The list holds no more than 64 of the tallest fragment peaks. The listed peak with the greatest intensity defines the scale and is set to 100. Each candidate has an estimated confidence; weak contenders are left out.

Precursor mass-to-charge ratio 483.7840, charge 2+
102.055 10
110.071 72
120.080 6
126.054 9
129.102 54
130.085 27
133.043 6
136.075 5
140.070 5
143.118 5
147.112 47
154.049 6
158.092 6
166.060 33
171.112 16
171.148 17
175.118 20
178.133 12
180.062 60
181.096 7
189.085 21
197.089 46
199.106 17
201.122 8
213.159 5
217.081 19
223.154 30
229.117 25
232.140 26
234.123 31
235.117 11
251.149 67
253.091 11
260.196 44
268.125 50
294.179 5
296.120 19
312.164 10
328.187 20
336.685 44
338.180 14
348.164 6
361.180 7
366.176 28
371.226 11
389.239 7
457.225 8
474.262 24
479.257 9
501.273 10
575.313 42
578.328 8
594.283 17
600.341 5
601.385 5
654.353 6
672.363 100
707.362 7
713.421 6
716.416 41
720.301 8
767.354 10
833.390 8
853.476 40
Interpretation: LHDLVELK - confident
Formula: C44H75N11O13; Calculated monoisotopic mass: 965.5546 Da; Precursor error: -1.2 ppm; Explained intensity: 41%; Backbone bonds with an ion: 7 of 7; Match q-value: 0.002; Observed mass: 965.553 Da; Order not fixed by the main ion series: none
Peak identities: y1 = 147.112; y2 = 260.196; y3 = 389.239; y5 = 601.385; y6 = 716.416; y7 = 853.476; b2 = 251.149; b3 = 366.176; b4 = 479.257; b5 = 578.328; b6 = 707.362; y1-H2O = 129.102; y1-NH3 = 130.085; y3-H2O = 371.226; b3-H2O = 348.164; a2 = 223.154; a3 = 338.180; internal-DLV = 328.187; internal-DLVE = 457.225; imm E = 102.055; imm H = 110.071

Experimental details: The peptides come from proteins digested with trypsin. What were the spectra measured on? Q Exactive. Multiply charged fragments may be listed at their singly charged m/z, since the data were charge-deconvoluted.